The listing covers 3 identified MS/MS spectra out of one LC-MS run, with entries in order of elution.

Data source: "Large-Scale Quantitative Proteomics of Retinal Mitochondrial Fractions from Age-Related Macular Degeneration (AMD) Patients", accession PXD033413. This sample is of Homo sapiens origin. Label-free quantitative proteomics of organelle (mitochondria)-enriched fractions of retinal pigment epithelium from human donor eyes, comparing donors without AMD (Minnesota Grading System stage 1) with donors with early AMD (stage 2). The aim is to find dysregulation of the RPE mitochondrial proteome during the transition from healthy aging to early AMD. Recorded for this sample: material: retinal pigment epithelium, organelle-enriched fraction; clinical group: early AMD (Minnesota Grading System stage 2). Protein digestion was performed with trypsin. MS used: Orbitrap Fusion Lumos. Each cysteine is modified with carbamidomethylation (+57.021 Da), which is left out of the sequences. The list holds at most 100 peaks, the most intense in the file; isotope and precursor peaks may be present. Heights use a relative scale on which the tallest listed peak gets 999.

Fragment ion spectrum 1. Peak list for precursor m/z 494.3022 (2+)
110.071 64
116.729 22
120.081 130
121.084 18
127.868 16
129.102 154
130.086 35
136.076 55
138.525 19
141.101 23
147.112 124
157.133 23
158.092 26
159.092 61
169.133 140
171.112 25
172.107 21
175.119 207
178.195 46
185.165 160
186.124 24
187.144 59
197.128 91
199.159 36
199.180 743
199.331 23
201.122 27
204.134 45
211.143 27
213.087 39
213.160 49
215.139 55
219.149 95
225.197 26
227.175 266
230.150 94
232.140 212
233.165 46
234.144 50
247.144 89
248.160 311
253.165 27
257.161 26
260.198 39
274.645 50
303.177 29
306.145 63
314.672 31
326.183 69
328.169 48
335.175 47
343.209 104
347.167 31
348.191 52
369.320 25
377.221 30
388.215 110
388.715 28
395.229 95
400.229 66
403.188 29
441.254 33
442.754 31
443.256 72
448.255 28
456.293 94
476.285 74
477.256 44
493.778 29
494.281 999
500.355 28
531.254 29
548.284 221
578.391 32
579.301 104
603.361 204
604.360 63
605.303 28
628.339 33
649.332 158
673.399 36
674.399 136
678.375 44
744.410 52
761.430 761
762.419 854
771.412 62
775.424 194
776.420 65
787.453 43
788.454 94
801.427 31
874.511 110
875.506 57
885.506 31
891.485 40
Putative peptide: LLSAFLPAR, 0.99
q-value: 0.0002
Order not shown by the fragments: P7-A8
Fragment assignments: y1 at 175.119, y3 at 343.209, y4 at 456.293, y5 at 603.361, y6 at 674.399, y7 at 761.430, y8 at 874.511, b2 at 227.175, y1-NH3 at 158.092, y3-NH3 at 326.183, y7-NH3 at 744.410, a2 at 199.180, int SAF at 306.145, imm. F at 120.081, imm. F iso1 at 121.084, y5 iso1 at 604.360
Probable second peptide in the scan: VIPVMLMGK/2 at m/z 494.29, with y1 at 147.112, y2 at 204.134, b2 at 213.160, y3 at 335.175, y4 at 448.255, y5 at 579.301, y7 at 775.424

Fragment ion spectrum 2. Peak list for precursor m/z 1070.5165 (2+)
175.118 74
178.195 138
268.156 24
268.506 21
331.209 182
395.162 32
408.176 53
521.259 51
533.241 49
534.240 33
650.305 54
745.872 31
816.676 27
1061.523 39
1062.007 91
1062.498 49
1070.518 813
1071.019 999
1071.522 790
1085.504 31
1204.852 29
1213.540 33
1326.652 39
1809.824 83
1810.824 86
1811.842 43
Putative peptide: [+42.0106]-TTYLEFIQQNEERDGVR, 0.90
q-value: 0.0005
Order not shown by the fragments: T1-Y3, F6-D14, G15-V16
Fragment assignments: y1 at 175.118, y3 at 331.209, y12++ at 745.872, b3 at 408.176, b4 at 521.259, b5 at 650.305, b14 at 1809.824, y9-NH3 at 1085.504, y10-NH3 at 1213.540, y11-NH3 at 1326.652, prec-H2O++ at 1061.523, prec-NH3++ at 1062.007, prec++ at 1070.518, prec++ iso1 at 1071.019, prec++ iso2 at 1071.522, b14 iso1 at 1810.824, b14 iso2 at 1811.842

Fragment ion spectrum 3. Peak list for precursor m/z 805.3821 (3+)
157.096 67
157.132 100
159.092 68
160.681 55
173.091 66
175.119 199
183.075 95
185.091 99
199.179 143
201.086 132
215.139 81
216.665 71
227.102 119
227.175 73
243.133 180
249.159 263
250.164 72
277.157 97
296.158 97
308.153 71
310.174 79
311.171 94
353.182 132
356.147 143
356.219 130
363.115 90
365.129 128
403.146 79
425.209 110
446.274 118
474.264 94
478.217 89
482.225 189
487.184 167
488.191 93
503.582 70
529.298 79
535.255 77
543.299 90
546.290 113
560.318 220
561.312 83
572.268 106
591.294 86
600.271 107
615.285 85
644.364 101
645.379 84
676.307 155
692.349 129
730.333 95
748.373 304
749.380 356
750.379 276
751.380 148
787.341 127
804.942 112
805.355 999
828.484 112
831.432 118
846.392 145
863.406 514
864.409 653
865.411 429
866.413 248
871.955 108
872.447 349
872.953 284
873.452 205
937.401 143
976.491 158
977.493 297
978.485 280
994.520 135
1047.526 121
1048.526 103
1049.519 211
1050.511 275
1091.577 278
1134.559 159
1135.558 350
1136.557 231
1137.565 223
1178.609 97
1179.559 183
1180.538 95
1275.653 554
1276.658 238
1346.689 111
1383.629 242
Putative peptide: CGFLLWCMAPSPSNGAELLYK, 0.99
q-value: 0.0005
Order not shown by the fragments: C1-F3, W6-C7, S13-L19, Y20-K21
Fragment assignments: y2 at 310.174, y9 at 994.520, y10 at 1091.577, y10++ at 546.290, y11 at 1178.609, y12 at 1275.653, y13 at 1346.689, b3 at 365.129, b4 at 478.217, b5 at 591.294, b7 at 937.401, y9-H2O at 976.491, y9-NH3 at 977.493, int APSP at 353.182, int ELL at 356.219, int CMA at 363.115, imm. W at 159.092, y12 iso1 at 1276.658